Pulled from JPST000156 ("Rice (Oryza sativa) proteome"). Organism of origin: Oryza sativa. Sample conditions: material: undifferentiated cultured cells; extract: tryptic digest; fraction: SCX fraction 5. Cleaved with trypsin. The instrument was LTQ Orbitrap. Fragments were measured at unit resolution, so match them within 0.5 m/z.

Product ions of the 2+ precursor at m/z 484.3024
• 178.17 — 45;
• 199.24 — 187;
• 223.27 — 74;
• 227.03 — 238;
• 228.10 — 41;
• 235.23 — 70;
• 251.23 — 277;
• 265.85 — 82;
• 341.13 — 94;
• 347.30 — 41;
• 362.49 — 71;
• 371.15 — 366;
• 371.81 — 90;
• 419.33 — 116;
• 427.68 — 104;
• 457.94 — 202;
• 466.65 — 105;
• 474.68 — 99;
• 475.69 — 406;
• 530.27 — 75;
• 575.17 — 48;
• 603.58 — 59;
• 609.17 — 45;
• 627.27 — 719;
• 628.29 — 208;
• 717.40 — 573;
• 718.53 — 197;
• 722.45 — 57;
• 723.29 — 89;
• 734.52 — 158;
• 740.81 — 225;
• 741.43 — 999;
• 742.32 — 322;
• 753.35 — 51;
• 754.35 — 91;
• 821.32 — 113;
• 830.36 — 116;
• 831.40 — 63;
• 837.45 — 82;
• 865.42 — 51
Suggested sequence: LLNPHFVK
How sure: secure
Chemical formula: C47H74N12O10
Precursor error: +26.0 ppm
Explained intensity: 58%
Bond coverage: 7 of 7
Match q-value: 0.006
What each peak is:
• 178.17 — 45 <unassigned>;
• 199.24 — 187 <a2>;
• 223.27 — 74 <unassigned>;
• 227.03 — 238 <b2>;
• 228.10 — 41 <unassigned>;
• 235.23 — 70 <unassigned>;
• 251.23 — 277 <unassigned>;
• 265.85 — 82 <y4 2+>;
• 341.13 — 94 <b3>;
• 347.30 — 41 <unassigned>;
• 362.49 — 71 <unassigned>;
• 371.15 — 366 <y6 2+>;
• 371.81 — 90 <unassigned>;
• 419.33 — 116 <unassigned>;
• 427.68 — 104 <y7 2+>;
• 457.94 — 202 <unassigned>;
• 466.65 — 105 <unassigned>;
• 474.68 — 99 <unassigned>;
• 475.69 — 406 <p-H2O 2+>;
• 530.27 — 75 <y4>;
• 575.17 — 48 <b5>;
• 603.58 — 59 <unassigned>;
• 609.17 — 45 <unassigned>;
• 627.27 — 719 <y5>;
• 628.29 — 208 <y5 13C>;
• 717.40 — 573 <unassigned>;
• 718.53 — 197 <unassigned>;
• 722.45 — 57 <b6>;
• 723.29 — 89 <unassigned>;
• 734.52 — 158 <unassigned>;
• 740.81 — 225 <unassigned>;
• 741.43 — 999 <y6>;
• 742.32 — 322 <y6 13C>;
• 753.35 — 51 <unassigned>;
• 754.35 — 91 <unassigned>;
• 821.32 — 113 <b7>;
• 830.36 — 116 <unassigned>;
• 831.40 — 63 <unassigned>;
• 837.45 — 82 <y7-NH3>;
• 865.42 — 51 <unassigned>